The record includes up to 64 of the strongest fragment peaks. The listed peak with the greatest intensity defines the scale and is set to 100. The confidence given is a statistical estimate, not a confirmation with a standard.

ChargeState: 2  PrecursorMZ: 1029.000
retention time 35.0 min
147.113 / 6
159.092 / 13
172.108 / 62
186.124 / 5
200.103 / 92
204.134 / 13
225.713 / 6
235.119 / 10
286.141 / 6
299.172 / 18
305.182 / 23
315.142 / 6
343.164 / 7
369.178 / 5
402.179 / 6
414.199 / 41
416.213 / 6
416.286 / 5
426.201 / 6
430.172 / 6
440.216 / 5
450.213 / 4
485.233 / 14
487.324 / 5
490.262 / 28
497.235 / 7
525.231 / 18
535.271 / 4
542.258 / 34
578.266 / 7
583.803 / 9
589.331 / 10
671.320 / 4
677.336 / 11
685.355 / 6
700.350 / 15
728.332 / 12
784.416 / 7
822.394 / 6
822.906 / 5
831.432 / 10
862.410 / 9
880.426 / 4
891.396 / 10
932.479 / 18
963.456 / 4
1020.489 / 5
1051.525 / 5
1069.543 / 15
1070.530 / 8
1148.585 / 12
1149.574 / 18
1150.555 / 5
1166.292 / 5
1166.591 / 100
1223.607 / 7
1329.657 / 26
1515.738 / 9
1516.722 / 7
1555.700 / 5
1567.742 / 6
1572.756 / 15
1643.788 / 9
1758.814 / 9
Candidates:
- [Carbamidomethyl]-AAVDAGWYPHTNQVGQTGK (0.75)
- anything else (0.25)
Explained peaks:
147.113 / 6 = y1
159.092 / 13 = W immonium
172.108 / 62 = a2
186.124 / 5 = y2-H2O
200.103 / 92 = b2
204.134 / 13 = y2
225.713 / 6 = ?
235.119 / 10 = internal PH
286.141 / 6 = internal AVD
299.172 / 18 = b3
305.182 / 23 = y3
315.142 / 6 = ?
343.164 / 7 = internal VDAG
369.178 / 5 = ?
402.179 / 6 = ?
414.199 / 41 = b4
416.213 / 6 = y4-NH3
416.286 / 5 = ?
426.201 / 6 = ?
430.172 / 6 = internal DAGW
440.216 / 5 = ?
450.213 / 4 = internal PHTN
485.233 / 14 = b5
487.324 / 5 = ?
490.262 / 28 = y5
497.235 / 7 = ?
525.231 / 18 = ?
535.271 / 4 = y10++
542.258 / 34 = b6
578.266 / 7 = internal PHTNQ
583.803 / 9 = y11++
589.331 / 10 = y6
671.320 / 4 = ?
677.336 / 11 = internal PHTNQV
685.355 / 6 = ?
700.350 / 15 = ?
728.332 / 12 = b7
784.416 / 7 = ?
822.394 / 6 = y15++
822.906 / 5 = ?
831.432 / 10 = y8
862.410 / 9 = ?
880.426 / 4 = ?
891.396 / 10 = b8
932.479 / 18 = y9
963.456 / 4 = ?
1020.489 / 5 = parent-NH3++
1051.525 / 5 = y10-H2O
1069.543 / 15 = y10
1070.530 / 8 = ?
1148.585 / 12 = y11-H2O
1149.574 / 18 = y11-NH3
1150.555 / 5 = ?
1166.292 / 5 = ?
1166.591 / 100 = y11
1223.607 / 7 = ?
1329.657 / 26 = y12
1515.738 / 9 = y13
1516.722 / 7 = ?
1555.700 / 5 = ?
1567.742 / 6 = b14
1572.756 / 15 = y14
1643.788 / 9 = y15
1758.814 / 9 = y16

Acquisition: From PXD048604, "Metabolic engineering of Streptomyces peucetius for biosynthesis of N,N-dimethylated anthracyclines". The sample was taken from Streptomyces peucetius subsp. caesius. Peptides were produced with trypsin as the protease. Precursors were fragmented using HCD; instrument: Q Exactive HF.